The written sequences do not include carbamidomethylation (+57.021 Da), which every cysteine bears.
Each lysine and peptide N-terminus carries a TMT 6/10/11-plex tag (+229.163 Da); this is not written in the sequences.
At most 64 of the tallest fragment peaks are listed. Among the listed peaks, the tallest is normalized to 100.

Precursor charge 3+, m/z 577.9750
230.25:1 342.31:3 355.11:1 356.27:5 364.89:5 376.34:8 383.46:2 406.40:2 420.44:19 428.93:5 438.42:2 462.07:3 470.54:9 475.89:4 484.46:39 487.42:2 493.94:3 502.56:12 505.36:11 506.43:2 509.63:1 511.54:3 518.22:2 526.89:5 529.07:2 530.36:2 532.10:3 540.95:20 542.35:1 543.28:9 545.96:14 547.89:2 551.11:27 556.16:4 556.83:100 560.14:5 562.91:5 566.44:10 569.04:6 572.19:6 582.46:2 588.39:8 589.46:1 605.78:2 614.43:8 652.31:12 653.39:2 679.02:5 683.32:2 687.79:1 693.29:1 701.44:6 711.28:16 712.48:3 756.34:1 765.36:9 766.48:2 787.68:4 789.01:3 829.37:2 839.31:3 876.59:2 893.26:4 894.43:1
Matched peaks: y1 at 376.34 | y2 at 505.36 | y3 at 652.31 | y4 at 765.36 | b5 at 711.28 | b5²⁺ at 356.27 | b6 at 839.31 | b6²⁺ at 420.44 | b7²⁺ at 484.46 | b8²⁺ at 540.95 | b9²⁺ at 614.43 | y2 iso1 at 506.43 | y3 iso1 at 653.39 | b5 iso1 at 712.48 | y4 iso1 at 766.48
Plausible peptides: {"EGGTHQQLM[Oxidation]EK": "99%"}
PTMs: oxidation on M9; Precursor error: +0.3 ppm; Explained intensity: 34%; Cleavages seen: 6 of 10; Taxon: Homo sapiens; Residues the ladder does not order: E1-H5

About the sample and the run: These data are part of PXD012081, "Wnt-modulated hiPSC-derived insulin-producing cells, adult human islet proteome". The origin of the sample is Homo sapiens. Conditions of this sample: run type: fraction series; material: hiPSC-derived pancreatic endocrine cells and adult pancreatic islets (mixed in TMT pool); extract: basic pH reversed-phase peptide fraction. Digestion of the proteins employed trypsin. The mass spectrometer used was Orbitrap Fusion, with CID as the fragmentation method. Fragment m/z values are accurate only to about 0.5.